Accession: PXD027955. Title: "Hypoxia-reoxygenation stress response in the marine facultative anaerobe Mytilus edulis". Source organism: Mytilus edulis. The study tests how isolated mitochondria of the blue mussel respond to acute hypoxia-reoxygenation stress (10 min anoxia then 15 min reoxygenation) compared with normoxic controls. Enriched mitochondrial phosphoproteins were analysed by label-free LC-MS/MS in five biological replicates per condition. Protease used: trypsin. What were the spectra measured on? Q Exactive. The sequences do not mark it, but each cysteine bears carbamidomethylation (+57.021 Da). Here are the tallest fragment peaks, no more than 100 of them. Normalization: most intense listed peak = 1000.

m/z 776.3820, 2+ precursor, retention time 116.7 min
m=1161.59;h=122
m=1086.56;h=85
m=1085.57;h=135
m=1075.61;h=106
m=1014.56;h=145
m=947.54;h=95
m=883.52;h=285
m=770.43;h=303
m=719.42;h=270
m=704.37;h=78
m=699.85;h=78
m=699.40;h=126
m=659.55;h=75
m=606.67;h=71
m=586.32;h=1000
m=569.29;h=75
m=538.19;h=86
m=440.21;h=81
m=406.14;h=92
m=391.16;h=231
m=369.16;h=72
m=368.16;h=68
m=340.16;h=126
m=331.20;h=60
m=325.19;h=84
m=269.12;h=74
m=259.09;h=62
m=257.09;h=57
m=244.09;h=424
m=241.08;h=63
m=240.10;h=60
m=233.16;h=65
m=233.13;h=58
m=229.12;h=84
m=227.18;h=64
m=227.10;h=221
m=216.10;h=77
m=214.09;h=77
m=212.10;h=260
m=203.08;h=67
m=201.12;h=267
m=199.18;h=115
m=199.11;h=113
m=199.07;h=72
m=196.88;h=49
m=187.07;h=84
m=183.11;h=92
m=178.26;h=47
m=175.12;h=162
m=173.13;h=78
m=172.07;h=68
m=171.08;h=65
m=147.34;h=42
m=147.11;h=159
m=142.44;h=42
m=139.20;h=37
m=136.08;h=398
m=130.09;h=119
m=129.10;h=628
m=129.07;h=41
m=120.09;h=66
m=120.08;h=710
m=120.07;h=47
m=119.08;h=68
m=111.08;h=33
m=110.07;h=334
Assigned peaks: 147.11 = y1 +K | 586.32 = y5 | 699.40 = y6 +L | 770.43 = y7 +A | 883.52 = y8 +I | 1014.56 = y9 +M | 1161.59 = y10 +M[+15.9949] | 244.09 = b2 +NE | 391.16 = b3 +F | 538.19 = b4 +M[+15.9949] | 129.10 = y1-H2O | 130.09 = y1-NH3 | 569.29 = y5-NH3 | 216.10 = a2 | 201.12 = int(LD-CO) | 212.10 = int(PN) | 229.12 = int(LD) | 325.19 = int(LPN) | 440.21 = int(PNLD) | 120.08 = F immonium
Top candidate: NEFM[+15.9949]MIALPNLDK (0.99)
PTMs: oxidation on M4; Theoretical neutral mass: 1550.7473 Da; Error: +1.4 ppm; Intensity explained: 55%; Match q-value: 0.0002; From protein: KMO (MEDL_57438, A0A8S3UJH0); Protein positions: 207-219; Protein's organism: Mytilus edulis; Neutral mass: 1550.749 Da; Residues whose order the peaks leave open: N1-E2, P9-D12